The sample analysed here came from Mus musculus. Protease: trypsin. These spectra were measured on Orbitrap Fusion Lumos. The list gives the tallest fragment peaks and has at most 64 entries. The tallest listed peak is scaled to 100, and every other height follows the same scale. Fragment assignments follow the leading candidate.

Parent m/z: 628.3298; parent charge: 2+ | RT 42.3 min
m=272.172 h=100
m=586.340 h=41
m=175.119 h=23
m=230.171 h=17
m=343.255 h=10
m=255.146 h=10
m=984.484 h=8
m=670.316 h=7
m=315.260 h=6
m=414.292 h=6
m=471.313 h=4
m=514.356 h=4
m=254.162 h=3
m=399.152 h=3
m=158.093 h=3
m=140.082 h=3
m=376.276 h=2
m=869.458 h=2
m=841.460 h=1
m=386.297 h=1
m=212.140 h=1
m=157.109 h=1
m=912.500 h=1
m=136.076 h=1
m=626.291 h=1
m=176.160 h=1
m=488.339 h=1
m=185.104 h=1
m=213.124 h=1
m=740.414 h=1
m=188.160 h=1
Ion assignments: 157.11 -> y1-H2O; 158.09 -> y1-NH3; 175.12 -> y1; 230.17 -> whole tag; 254.16 -> y2-H2O; 255.15 -> y2-NH3; 272.17 -> y2; 315.26 -> a1; 343.26 -> b1; 386.30 -> a2; 399.15 -> int. DPGE; 414.29 -> b2; 471.31 -> b3; 586.34 -> b4; 670.32 -> y6; 740.41 -> b6; 841.46 -> a7; 869.46 -> b7; 984.48 -> b8
Putative peptide: (tmt)-LAGDPGEDPR
P(correct): 0.99
Close rivals: n/a
Mods: a TMT 6/10/11-plex tag on the N-terminus
Formula: C50[13C]4H87N14[15N]O19
From protein: Chronophin (Pdxp, P60487)
Neutral mass: 1254.645 Da